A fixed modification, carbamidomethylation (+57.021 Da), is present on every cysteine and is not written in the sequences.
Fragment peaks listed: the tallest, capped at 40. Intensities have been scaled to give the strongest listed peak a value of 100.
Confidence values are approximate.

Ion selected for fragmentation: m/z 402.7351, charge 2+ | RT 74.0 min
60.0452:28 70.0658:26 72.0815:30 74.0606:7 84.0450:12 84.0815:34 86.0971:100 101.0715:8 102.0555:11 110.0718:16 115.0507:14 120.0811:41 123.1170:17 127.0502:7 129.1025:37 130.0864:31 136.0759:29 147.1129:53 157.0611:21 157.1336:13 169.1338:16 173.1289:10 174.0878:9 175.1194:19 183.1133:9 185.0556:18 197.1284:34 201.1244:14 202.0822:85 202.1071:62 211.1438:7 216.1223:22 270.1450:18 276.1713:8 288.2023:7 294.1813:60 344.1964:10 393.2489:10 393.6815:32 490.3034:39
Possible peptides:
#1 SNLPVFK | 99%
Mods: none
Formula: C38H61N9O10
Calculated mass: 803.4541 Da
Share of listed intensity explained: 66%
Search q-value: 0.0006
Protein: Sorting nexin-3 (snx-3, Q9XW41)
Location: 55-61
Protein's organism: Caenorhabditis elegans
Observed mass: 803.456 Da
Peak assignments:
60.0452	a1
70.0658	imm P
72.0815	imm V
84.0815	imm K-17
86.0971	imm L/I
120.0811	imm F
129.1025	y1-18
130.0864	y1-17
147.1129	y1
169.1338	int. PV-28
174.0878	a2
185.0556	b2-17
197.1284	int. PV
202.0822	b2
211.1438	int. LP
276.1713	y2-18
294.1813	y2
344.1964	int. PVF
393.2489	y3
490.3034	y4

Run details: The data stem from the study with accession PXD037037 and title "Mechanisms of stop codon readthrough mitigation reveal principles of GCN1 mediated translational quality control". The study's record names Caenorhabditis elegans and Homo sapiens. The sample was digested using trypsin. Acquisition: HCD on Q Exactive HF.